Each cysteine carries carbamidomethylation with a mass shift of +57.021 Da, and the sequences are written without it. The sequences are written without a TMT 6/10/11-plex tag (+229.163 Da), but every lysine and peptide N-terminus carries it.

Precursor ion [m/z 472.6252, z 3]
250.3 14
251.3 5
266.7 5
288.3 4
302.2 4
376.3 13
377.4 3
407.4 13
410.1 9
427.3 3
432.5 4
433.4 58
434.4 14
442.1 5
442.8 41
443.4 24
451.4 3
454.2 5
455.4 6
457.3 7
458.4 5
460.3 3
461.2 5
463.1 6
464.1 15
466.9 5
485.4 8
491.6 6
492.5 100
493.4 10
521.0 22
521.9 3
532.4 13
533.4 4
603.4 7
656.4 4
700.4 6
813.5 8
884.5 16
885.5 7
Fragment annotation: 266.7: y3++ | 302.2: y4++ | 376.3: y1 | 377.4: y1 M+1 | 407.4: b5++ | 433.4: y2 | 434.4: y2 M+1 | 442.8: b6++ | 492.5: b7++ | 521.0: b8++ | 532.4: y3 | 533.4: y3 M+1 | 603.4: y4 | 700.4: b4 | 813.5: b5 | 884.5: b6 | 885.5: b6 M+1
Top hit: NNELIAVGK, secure
Calculated mass: 1414.8550 Da
Precursor mass error: -0.8 ppm
Explained intensity: 67%
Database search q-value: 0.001
Protein: CCN family member 1 (CCN1, O00622)
Measured neutral mass: 1414.854 Da

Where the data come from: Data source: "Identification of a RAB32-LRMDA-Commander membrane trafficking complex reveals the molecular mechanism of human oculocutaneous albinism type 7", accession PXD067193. Species sampled: Homo sapiens. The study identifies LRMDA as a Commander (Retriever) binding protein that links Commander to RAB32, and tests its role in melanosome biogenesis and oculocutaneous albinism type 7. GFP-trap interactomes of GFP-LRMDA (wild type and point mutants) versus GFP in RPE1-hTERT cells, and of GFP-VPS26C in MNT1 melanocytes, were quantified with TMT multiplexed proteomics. Experimental condition: material: GFP-trap pulldown from cultured cells; treatment: GFP-trap pull-down; method: TMT 10plex, high-pH fractionated, SPS-MS3, Proteome Discoverer result file. Protein cleavage by trypsin. Peptide fragmentation: CID. Fragment m/z values are accurate only to about 0.5.